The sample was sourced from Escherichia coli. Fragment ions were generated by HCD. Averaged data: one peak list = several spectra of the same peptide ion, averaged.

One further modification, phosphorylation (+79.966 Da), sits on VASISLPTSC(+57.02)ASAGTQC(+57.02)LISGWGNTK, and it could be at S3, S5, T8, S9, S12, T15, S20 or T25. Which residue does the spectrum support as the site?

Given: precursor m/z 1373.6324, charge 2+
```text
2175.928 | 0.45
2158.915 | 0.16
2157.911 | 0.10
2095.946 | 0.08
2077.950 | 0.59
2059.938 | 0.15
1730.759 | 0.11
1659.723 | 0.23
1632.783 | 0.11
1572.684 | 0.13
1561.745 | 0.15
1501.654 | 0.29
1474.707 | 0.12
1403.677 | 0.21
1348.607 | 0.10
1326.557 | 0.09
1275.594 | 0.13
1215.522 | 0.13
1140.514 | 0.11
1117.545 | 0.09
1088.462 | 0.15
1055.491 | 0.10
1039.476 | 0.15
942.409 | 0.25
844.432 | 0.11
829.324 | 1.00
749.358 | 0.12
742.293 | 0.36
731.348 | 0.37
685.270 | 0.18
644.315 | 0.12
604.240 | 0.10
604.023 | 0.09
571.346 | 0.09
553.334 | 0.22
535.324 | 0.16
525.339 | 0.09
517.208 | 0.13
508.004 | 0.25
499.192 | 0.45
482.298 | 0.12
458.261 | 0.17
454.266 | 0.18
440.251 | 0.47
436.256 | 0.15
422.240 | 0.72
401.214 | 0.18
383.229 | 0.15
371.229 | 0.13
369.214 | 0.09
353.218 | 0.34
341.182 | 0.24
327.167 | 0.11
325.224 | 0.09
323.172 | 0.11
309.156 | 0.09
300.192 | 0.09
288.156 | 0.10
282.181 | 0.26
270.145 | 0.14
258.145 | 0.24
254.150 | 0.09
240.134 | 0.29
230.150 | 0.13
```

The evidence from y4 at 499.192, y5 at 685.270 and y6 at 742.293 fits T25 and not S20. A modification at T25 accounts for y4 at 499.192, y6 at 742.293 and y7 at 829.324, whereas one at T15 does not. With the modification on T25 there is a fit to y4 at 499.192, y6 at 742.293 and y7 at 829.324; with it on S12 there is not. The modification is placed on T25, which gives VASISLPTSC(+57.02)ASAGTQC(+57.02)LISGWGNT(+79.97)K.

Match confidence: 0.99
Fragment annotation: y4 499.192; y5 685.270; y6 742.293; y7 829.324; y8 942.409; y9 1055.491; y10 1215.522; y13 1501.654; y14 1572.684; y15 1659.723; y16 1730.759; y20 2175.928; y20++ 1088.462; b3 258.145; b4 371.229; b5 458.261; b6 571.346; b15 1403.677; y4-H3PO4 401.214; y6-H3PO4 644.315; y7-H3PO4 731.348; y8-H3PO4 844.432; y10-H3PO4 1117.545; y11-NH3 1326.557; y14-H3PO4 1474.707; y15-H3PO4 1561.745; y16-H3PO4 1632.783; y20-H3PO4 2077.950; y20-H2O 2157.911; y20-H3PO4++ 1039.476; b3-H2O 240.134; b4-H2O 353.218; b5-H2O 440.251; b6-H2O 553.334; a3 230.150; internal-SIS-H2O 270.145; internal-SIS 288.156; internal-PTSC(+57.02)A 517.208; internal-PTSC(+57.02)AS 604.240; y20-H2O M+1 2158.915